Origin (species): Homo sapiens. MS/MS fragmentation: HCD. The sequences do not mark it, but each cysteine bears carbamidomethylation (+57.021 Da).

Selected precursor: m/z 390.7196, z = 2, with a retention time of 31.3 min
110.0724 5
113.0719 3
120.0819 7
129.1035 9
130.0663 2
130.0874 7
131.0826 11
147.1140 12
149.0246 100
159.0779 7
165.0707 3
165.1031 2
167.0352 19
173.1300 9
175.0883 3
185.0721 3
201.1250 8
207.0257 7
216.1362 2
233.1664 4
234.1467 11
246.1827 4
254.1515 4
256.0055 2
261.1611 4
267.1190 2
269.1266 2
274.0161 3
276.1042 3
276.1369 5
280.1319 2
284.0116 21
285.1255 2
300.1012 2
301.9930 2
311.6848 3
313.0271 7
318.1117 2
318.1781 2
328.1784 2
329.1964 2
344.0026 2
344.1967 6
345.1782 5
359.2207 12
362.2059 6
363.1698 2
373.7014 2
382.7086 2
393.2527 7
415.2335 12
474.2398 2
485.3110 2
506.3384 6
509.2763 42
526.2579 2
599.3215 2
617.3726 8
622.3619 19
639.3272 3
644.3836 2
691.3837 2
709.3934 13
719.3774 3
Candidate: ASIFQSK
Match confidence: high
Mods: none
Formula: C35H57N9O11
Calculated monoisotopic mass: 779.4178 Da
Precursor mass error: +8.8 ppm
Matched intensity: 36%
Bond coverage: 6 of 6
Precursor neutral mass: 779.425 Da
Order not fixed by the main ion series: none
Fragment ions: 120.0819 imm. F, 129.1035 y1-H2O, 130.0874 y1-NH3, 131.0826 a2, 147.1140 y1, 159.0779 b2, 216.1362 y2-H2O, 234.1467 y2, 254.1515 b3-H2O, 311.6848 y5++, 344.1967 y3-H2O, 345.1782 y3-NH3, 362.2059 y3, 363.1698 internal FQS, 509.2763 y4, 622.3619 y5, 691.3837 y6-H2O, 709.3934 y6